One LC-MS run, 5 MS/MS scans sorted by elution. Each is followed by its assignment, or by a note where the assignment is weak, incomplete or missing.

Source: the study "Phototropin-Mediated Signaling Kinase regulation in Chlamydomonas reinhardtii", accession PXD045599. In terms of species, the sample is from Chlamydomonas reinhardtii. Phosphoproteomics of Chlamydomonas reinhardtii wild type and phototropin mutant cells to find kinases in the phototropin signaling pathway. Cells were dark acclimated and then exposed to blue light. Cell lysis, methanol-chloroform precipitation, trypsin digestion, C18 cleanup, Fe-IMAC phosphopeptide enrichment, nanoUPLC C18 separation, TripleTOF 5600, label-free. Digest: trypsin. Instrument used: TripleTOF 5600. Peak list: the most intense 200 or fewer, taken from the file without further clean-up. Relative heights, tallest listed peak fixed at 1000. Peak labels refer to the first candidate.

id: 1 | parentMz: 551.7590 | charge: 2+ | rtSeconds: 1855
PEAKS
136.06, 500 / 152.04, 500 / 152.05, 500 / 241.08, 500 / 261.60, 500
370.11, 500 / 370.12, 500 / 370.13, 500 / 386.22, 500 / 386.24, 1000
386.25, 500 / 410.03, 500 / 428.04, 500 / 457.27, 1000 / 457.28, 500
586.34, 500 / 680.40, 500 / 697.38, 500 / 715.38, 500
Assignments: 386.24 y4, 457.27 y5, 715.38 y7, 241.08 b2-H2O, 370.12 b3-H2O
Plausible peptides: {"EEEEEAPAAK": "75%", "other": "25%"}

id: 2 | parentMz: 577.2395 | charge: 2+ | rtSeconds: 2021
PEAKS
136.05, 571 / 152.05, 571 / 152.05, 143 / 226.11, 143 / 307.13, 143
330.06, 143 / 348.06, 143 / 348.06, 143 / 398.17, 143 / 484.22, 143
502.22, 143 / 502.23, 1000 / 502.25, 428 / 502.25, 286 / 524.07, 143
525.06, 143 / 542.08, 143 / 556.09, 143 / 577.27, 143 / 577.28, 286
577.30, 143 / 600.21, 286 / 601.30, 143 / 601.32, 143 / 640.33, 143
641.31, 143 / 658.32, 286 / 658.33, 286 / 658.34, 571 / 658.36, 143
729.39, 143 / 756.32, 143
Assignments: 600.21 y6, 756.32 y8, 398.17 b5, 502.23 y6-H3PO4, 601.30 y7-H3PO4, 658.33 y8-H3PO4
Plausible peptides: {"GDGPAGVSGGGS(ph)R": "45%", "GDGPAGVS(ph)GGGSR": "35%", "other": "20%"}
Positional isomers that this scan does not fully resolve.

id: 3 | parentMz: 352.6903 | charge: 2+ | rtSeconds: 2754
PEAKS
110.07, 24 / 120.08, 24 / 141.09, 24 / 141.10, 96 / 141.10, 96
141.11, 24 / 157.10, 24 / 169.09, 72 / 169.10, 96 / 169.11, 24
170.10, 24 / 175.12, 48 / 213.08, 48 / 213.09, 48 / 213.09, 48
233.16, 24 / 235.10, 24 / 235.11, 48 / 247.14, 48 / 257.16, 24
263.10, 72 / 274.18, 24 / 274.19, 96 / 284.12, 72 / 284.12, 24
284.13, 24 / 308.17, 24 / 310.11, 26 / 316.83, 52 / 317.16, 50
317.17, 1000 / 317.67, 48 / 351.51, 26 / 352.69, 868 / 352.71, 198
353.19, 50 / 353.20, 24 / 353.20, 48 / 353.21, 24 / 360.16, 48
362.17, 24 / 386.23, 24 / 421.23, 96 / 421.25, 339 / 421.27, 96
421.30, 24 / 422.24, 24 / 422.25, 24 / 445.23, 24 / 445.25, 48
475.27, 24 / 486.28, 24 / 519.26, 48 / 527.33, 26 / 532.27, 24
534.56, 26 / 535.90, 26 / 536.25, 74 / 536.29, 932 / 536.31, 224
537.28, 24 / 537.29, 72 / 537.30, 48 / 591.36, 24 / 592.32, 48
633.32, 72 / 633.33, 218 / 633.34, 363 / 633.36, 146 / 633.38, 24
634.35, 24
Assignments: -
Plausible peptides: no reliable match

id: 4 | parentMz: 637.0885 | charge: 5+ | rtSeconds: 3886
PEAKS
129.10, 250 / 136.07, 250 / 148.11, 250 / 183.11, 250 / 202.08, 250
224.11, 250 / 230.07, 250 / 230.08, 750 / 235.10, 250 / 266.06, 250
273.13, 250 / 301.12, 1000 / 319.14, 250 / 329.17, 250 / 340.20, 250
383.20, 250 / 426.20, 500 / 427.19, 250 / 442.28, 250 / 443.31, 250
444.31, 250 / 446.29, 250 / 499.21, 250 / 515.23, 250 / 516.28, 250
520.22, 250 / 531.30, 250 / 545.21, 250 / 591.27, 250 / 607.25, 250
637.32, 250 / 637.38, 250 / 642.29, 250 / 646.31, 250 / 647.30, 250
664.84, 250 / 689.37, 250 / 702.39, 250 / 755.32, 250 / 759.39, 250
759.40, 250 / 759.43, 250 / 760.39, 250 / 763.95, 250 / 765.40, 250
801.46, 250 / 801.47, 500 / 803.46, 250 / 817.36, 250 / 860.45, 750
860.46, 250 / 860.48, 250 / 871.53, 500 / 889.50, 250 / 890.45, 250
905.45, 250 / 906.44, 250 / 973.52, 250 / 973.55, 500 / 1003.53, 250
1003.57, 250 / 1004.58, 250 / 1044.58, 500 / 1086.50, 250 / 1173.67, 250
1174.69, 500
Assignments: -
Plausible peptides: no peptide assigned

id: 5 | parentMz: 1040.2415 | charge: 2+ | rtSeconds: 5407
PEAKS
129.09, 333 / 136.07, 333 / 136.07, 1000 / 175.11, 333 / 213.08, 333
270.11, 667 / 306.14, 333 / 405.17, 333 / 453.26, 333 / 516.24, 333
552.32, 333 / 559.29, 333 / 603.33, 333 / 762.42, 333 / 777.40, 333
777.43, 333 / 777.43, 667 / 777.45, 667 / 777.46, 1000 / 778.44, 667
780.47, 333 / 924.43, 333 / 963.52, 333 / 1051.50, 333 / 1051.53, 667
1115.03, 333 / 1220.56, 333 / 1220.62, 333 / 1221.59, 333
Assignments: -
Plausible peptides: unidentified